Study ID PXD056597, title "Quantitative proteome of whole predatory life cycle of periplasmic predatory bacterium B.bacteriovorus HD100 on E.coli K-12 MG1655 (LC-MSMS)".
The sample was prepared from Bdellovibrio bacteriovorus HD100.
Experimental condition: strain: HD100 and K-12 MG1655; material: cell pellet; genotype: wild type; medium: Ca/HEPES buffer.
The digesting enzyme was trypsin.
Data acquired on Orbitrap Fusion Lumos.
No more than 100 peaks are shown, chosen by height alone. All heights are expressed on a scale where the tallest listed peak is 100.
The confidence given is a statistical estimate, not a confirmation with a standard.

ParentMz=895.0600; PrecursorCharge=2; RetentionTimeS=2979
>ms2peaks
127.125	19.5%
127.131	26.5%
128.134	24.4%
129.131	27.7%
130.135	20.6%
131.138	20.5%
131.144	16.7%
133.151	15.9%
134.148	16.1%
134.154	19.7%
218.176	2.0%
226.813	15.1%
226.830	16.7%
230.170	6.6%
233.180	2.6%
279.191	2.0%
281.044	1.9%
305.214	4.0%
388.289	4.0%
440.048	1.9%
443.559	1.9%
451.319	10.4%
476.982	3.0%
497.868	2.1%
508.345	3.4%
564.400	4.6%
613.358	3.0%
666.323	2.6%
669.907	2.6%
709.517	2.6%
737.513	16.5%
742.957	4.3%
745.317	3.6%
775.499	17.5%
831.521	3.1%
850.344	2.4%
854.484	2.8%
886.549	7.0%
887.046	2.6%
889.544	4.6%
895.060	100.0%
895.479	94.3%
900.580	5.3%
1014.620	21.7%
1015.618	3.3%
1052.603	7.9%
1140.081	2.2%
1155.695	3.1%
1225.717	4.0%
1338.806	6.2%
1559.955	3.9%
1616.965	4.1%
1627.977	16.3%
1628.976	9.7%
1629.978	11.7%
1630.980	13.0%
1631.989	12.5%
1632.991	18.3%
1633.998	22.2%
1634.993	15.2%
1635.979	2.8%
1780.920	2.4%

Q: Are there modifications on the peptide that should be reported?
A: Yes (a TMTpro tag on the N-terminus, a TMTpro tag on K1 and a TMTpro tag on K7).

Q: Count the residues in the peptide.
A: A total of 7 residues.

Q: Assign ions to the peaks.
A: 127.125 [reporter ion], 127.131 [reporter ion], 128.134 [reporter ion], 129.131 [reporter ion], 130.135 [reporter ion], 131.138 [reporter ion], 131.144 [reporter ion], 133.151 [reporter ion], 134.148 [reporter ion], 134.154 [reporter ion], 305.214 [tag ion], 451.319 [y(1)], 564.400 [y(2)], 613.358 [b(5)++], 669.907 [b(6)++], 709.517 [a(1)], 737.513 [b(1)], 775.499 [y(4)], 886.549 [p-NH3++], 887.046 [p-NH3++ iso1], 889.544 [y(5)], 895.060 [p++], 900.580 [b(2)], 1014.620 [b(3)], 1015.618 [b(3) iso1], 1052.603 [y(6)], 1225.717 [b(5)], 1338.806 [b(6)]

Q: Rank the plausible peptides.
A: [+304.2071]-K[+304.2071]YNPNLK[+304.2071]
How sure: 95%

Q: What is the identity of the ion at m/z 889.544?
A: You are looking at y(5) at m/z 889.544, which corresponds to the last 5 residues (NPNLK), charge 1+.

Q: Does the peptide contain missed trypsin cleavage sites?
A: 1, located after K1.

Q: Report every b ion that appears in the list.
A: b1, b2, b3, b5 and b6.

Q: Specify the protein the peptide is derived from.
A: Large ribosomal subunit protein bL33 (rpmG, A0A1Z3N7D4), residues 44 to 50.